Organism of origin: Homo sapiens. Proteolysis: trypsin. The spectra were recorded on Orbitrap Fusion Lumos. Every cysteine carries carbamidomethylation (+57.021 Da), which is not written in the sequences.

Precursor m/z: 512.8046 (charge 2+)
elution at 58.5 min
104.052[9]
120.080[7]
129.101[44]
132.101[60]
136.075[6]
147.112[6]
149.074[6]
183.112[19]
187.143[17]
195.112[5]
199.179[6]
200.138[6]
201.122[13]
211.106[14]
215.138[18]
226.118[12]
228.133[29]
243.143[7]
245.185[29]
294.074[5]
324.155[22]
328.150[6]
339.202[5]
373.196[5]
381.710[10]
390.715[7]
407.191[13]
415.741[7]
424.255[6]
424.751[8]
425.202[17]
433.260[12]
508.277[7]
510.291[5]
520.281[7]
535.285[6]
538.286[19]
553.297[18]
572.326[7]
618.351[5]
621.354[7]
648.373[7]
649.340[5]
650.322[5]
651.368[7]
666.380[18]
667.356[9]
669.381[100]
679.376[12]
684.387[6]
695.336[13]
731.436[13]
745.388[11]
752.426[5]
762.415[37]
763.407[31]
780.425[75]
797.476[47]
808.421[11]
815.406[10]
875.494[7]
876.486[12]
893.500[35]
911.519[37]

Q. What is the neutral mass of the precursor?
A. 1023.595 Da, calculated as (m/z − 1.00728) × 2.

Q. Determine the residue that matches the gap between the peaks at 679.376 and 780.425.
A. Between the peaks lies a gap of 101.049, matching threonine (T), for which the residue mass is 101.048.

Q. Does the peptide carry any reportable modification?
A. No, there is none to report.

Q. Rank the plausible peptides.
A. {"LNKPPETLI": "very strong"}

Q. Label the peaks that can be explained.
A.
- y1, 132.101
- y2, 245.185
- y5, 572.326
- y6, 669.381
- y7, 797.476
- y8, 911.519
- b2, 228.133
- b6, 679.376
- b7, 780.425
- b7++, 390.715
- b8, 893.500
- y6-H2O, 651.368
- b2-NH3, 211.106
- b3-NH3, 339.202
- b7-H2O, 762.415
- b7-NH3, 763.407
- b7-H2O++, 381.710
- b8-H2O, 875.494
- b8-NH3, 876.486
- a2, 200.138
- a7, 752.426
- internal TL-CO, 187.143
- internal PP, 195.112
- internal TL, 215.138
- internal NK, 243.143
- internal PPE, 324.155
- internal PET, 328.150
- internal PPET, 425.202
- internal PPETL, 538.286

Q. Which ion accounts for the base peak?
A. The signal at m/z 669.381 is annotated y6: the last 6 residues (PPETLI), charge 1+.

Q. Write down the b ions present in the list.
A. b2, b6, b7 and b8.

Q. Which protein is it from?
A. Cytochrome b5 (CYB5A, P00167), residues 92 to 100.

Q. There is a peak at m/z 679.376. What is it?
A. You are looking at b6 at m/z 679.376, which corresponds to the first 6 residues (LNKPPE), charge 1+.